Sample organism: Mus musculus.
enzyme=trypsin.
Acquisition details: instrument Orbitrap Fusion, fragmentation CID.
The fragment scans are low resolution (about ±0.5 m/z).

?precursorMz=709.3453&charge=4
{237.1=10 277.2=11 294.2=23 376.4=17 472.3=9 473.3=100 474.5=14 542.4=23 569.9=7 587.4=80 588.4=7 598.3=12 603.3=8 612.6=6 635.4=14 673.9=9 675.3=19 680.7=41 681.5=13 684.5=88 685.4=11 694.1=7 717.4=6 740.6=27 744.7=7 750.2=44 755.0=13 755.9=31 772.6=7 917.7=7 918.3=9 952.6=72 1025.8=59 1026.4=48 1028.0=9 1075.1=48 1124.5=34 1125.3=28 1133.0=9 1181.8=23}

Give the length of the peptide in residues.
Residue count: 20.

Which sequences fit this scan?
(tmt)-NLIDSMDQEAFHGFS(ph)FVNPK(tmt) (prob. 85%); alternatively (tmt)-NLIDS(ph)MDQEAFHGFSFVNPK(tmt) (prob. 15%)

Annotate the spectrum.
| m/z | ion |
|---|---|
| 237.1 | y2^2+ |
| 294.2 | y3^2+ |
| 376.4 | y1 |
| 473.3 | y2 |
| 542.4 | a3 |
| 587.4 | y3 |
| 588.4 | y3 13C |
| 673.9 | b10^2+ |
| 717.4 | y16^3+ |
| 755.9 | y17^3+ |
| 772.6 | b5 |
| 918.3 | b14^2+ |
| 952.6 | b15-H3PO4^2+ |
| 1025.8 | b16-H3PO4^2+ |
| 1075.1 | b16^2+ |
| 1124.5 | b17^2+ |
| 1133.0 | y17^2+ |
| 1181.8 | b18^2+ |

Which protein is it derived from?
Protein kinase C delta type (Prkcd, P28867), residues 648 to 667.